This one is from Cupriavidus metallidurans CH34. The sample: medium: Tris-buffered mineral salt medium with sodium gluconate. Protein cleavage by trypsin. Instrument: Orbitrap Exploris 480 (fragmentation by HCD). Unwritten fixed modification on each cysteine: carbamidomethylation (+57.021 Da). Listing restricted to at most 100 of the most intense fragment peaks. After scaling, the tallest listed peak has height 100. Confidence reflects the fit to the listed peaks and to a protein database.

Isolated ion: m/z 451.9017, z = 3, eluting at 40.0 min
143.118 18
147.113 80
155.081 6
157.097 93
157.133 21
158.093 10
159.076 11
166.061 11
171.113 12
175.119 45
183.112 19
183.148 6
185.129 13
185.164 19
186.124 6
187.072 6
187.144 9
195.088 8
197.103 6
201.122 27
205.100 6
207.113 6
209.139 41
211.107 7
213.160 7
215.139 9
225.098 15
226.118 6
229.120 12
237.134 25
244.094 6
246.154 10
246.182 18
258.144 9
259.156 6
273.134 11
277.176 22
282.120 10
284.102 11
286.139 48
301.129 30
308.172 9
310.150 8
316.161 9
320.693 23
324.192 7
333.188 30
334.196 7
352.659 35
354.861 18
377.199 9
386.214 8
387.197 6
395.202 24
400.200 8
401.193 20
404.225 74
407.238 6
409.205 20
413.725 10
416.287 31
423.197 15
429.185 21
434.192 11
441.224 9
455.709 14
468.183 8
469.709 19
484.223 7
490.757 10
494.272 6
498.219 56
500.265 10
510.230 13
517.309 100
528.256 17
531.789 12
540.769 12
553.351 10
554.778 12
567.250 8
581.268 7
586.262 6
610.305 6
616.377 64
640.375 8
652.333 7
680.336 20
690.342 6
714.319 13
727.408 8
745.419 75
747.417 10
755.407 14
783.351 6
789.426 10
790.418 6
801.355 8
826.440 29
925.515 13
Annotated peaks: 147.113 y1 +K, 246.182 y2 +V, 416.287 y4 +GL, 553.351 y5 +H, 277.176 y5++, 640.375 y6 +S, 320.693 y6++, 755.407 y7 +D, 826.440 y8 +A, 413.725 y8++, 925.515 y9 +V, 531.789 y10++ +H, 354.861 y10+++, 429.185 b4, 528.256 b5 +V, 714.319 b7 +AD, 801.355 b8 +S, 469.709 b9++ +H, 498.219 b10++ +G, 783.351 b8-H2O, 401.193 a4, 500.265 a5, 282.120 int SHG, 286.139 int VAD, 308.172 int HVA, 395.202 int SHGL, 400.200 int YHV, 407.238 int HGLV, 423.197 int HVAD
Leading candidate: GAYHVADSHGLVK, high
Modified residues: none
Theoretical neutral mass: 1352.6837 Da
Precursor mass error: -0.3 ppm
Matched intensity: 32%
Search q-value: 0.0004
Species: Cupriavidus metallidurans